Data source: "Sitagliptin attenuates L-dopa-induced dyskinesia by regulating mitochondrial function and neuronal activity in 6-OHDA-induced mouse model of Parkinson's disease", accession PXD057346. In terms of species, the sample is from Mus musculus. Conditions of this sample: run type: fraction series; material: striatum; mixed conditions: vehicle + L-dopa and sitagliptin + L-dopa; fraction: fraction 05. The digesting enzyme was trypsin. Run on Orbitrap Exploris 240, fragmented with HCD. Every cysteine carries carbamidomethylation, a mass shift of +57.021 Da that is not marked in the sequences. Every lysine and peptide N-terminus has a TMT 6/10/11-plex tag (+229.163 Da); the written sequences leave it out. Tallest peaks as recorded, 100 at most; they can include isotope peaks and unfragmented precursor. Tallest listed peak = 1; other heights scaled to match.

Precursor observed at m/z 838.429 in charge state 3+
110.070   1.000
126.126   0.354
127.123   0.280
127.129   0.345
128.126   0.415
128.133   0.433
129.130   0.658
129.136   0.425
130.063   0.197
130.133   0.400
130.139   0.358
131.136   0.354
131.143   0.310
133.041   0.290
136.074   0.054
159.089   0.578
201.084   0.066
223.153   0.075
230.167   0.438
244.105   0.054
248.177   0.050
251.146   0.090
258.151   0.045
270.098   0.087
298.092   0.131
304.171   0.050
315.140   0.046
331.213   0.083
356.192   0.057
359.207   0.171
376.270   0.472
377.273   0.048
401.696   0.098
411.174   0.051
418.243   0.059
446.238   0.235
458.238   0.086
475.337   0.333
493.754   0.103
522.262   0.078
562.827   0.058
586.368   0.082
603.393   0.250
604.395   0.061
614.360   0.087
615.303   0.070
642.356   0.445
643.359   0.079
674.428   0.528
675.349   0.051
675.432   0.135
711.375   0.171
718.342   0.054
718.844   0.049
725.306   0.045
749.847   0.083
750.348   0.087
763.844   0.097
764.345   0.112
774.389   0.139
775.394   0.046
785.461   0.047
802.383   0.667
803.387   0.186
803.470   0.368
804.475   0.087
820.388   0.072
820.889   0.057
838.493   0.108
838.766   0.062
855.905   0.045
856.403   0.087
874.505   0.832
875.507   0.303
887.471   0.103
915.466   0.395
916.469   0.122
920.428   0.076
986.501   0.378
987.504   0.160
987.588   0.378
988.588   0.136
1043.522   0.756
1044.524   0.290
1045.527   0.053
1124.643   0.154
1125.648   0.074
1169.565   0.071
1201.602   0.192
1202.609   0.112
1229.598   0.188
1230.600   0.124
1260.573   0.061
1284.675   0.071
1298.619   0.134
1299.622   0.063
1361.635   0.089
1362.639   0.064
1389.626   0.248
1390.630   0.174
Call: ESPVCIAGWCHLAEAQVK
Chance of being right: 99%
Also possible: none found
Elemental formula: C105[13C]8H179N27[15N]2O31S2
Theoretical neutral mass: 2512.2972 Da
Explained intensity: 90%
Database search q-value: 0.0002
From protein: Superkiller complex protein 3 (Skic3, F8VPK0)
Position in protein: 301-318
Organism: Mus musculus
Identified fragments: 110.070 H immonium, 126.126 tag reporter, 127.123 tag reporter, 127.129 tag reporter, 128.126 tag reporter, 128.133 tag reporter, 129.130 tag reporter, 129.136 tag reporter, 130.133 tag reporter, 130.139 tag reporter, 131.136 tag reporter, 131.143 tag reporter, 133.041 C(cam) immonium, 159.089 W immonium, 201.084 internal AE, 223.153 internal HL-CO, 230.167 intact tag, 244.105 internal GW, 251.146 internal HL, 270.098 internal CH-CO, 298.092 internal CH, 315.140 internal AGW, 331.213 a(1), 359.207 b(1), 376.270 y(1), 377.273 y(1) isotope, 411.174 internal CHL, 418.243 a(2), 446.238 b(2), 475.337 y(2), 562.827 y(8)^2, 586.368 y(3)-NH3, 603.393 y(3), 604.395 y(3) isotope, 614.360 a(4), 642.356 b(4), 643.359 b(4) isotope, 674.428 y(4), 675.432 y(4) isotope, 763.844 b(11)^2, 764.345 b(11)^2 isotope, 774.389 a(5), 775.394 a(5) isotope, 785.461 y(5)-H2O, 802.383 b(5), 803.387 b(5) isotope, 803.470 y(5), 804.475 y(5) isotope, 820.388 b(12)^2, 820.889 b(12)^2 isotope, 855.905 b(13)^2, 856.403 b(13)^2 isotope, 874.505 y(6), 875.507 y(6) isotope, 887.471 a(6), 915.466 b(6), 916.469 b(6) isotope, 920.428 b(14)^2, 986.501 b(7), 987.504 b(7) isotope, 987.588 y(7), 988.588 y(7) isotope, 1043.522 b(8), 1044.524 b(8) isotope, 1045.527 b(8) 2nd isotope, 1124.643 y(8), 1125.648 y(8) isotope, 1201.602 a(9), 1202.609 a(9) isotope, 1229.598 b(9), 1230.600 b(9) isotope, 1284.675 y(9), 1361.635 a(10), 1362.639 a(10) isotope, 1389.626 b(10), 1390.630 b(10) isotope